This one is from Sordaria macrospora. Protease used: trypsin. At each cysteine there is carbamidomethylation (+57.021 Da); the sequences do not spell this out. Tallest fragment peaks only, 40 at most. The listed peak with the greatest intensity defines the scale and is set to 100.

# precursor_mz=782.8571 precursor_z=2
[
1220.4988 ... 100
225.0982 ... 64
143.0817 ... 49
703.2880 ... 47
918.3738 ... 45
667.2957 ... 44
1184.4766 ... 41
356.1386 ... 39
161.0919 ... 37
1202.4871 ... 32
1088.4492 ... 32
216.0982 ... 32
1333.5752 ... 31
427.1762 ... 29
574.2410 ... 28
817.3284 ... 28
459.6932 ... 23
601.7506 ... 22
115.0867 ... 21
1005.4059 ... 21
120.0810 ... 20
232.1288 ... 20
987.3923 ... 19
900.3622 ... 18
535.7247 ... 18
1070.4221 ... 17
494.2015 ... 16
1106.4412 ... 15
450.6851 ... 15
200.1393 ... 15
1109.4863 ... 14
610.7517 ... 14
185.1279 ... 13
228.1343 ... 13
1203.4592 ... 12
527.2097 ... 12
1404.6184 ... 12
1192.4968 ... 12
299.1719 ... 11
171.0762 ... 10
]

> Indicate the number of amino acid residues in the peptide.
Length: 15 residues.

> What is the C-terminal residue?
A = alanine.

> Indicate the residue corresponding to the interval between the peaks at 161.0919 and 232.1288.
They sit 71.0369 apart, and that matches alanine (A) (residue mass 71.0371).

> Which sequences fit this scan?
SHMAFENTSTNIAAA (confidence 0.99)

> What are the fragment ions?
immonium F (120.0810), y2-H2O (143.0817), y2 (161.0919), int IA (185.1279), int NI-CO (200.1393), int NT (216.0982), b2 (225.0982), int NI (228.1343), y3 (232.1288), int NIA (299.1719), b3 (356.1386), b4 (427.1762), b8-H2O^2 (450.6851), b8^2 (459.6932), b9-H2O^2 (494.2015), b5 (574.2410), b11-H2O^2 (601.7506), b11^2 (610.7517), b12^2 (667.2957), b6 (703.2880), b7 (817.3284), b8-H2O (900.3622), b8 (918.3738), b9-H2O (987.3923), b9 (1005.4059), b10-H2O (1088.4492), a11 (1192.4968), b11-H2O (1202.4871), b11-NH3 (1203.4592), b11 (1220.4988), b12 (1333.5752), b13 (1404.6184)

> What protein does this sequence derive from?
UTP--glucose-1-phosphate uridylyltransferase (SMACR_04810, A0A8S8ZWD4), residues 33 to 47.

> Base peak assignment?
The ion b11 gives the peak at m/z 1220.4988; it corresponds to the first 11 residues (SHMAFENTSTN), charge 1+.